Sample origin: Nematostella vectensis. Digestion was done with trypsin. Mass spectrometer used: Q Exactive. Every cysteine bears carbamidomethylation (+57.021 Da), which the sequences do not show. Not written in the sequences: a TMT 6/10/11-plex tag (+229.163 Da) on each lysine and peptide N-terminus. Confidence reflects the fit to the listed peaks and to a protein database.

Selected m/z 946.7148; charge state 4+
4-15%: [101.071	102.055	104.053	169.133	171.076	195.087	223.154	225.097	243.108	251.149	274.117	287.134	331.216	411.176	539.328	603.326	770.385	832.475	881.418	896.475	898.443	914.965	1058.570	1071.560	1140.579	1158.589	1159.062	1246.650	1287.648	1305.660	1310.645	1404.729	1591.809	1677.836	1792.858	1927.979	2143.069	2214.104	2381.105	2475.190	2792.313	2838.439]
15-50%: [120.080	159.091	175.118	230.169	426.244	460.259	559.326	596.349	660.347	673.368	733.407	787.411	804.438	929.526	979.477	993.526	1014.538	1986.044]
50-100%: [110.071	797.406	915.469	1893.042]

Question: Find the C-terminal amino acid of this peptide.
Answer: Residue: arginine (R).

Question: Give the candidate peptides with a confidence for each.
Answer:
- TEVNNQVGSFVWSHLTNAMESTEPVHGLPM(+15.99)AR (near certain, 99%)

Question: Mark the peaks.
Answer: 175.12 y(1), 603.33 y(5), 660.35 y(6), 797.41 y(7), 896.48 y(8), 993.53 y(9), 1310.65 y(12), 331.22 b(1), 460.26 b(2), 559.33 b(3), 673.37 b(4), 787.41 b(5), 915.47 b(6), 1014.54 b(7), 1071.56 b(8), 1158.59 b(9), 1305.66 b(10), 1404.73 b(11), 1677.84 b(13), 1927.98 b(15), 2143.07 b(17), 2214.10 b(18), 426.24 y(4)-CH4SO, 539.33 y(5)-CH4SO, 596.35 y(6)-CH4SO, 733.41 y(7)-CH4SO, 832.48 y(8)-CH4SO, 929.53 y(9)-CH4SO, 1058.57 y(10)-CH4SO, 1246.65 y(12)-CH4SO, 1792.86 y(17)-CH4SO, 770.39 b(5)-NH3, 898.44 b(6)-NH3, 1140.58 b(9)-H2O, 1287.65 b(10)-H2O, 195.09 int(HG), 223.15 int(HL-CO), 225.10 int(SH), 243.11 int(NQ), 251.15 int(HL), 274.12 int(WS), 287.13 int(TNA), 411.18 int(WSH), 101.07 Imm-Q, 102.06 Imm-E, 104.05 Imm-M, 110.07 Imm-H, 120.08 Imm-F, 159.09 Imm-W, 230.17 cleaved tag

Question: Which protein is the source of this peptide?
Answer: Vitellogenin domain-containing protein (NEMVEDRAFT_v1g84136, A7RK90), residues 73 to 104.

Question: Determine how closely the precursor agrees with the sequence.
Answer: Theoretical m/z 946.7160; mass error -1.2 ppm.

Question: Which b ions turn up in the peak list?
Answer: b1, b2, b3, b4, b5, b6, b7, b8, b9, b10, b11, b13, b15, b17 and b18.

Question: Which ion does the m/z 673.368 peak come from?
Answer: m/z 673.368 represents b(4), namely the first 4 residues (TEVN), charge 1+.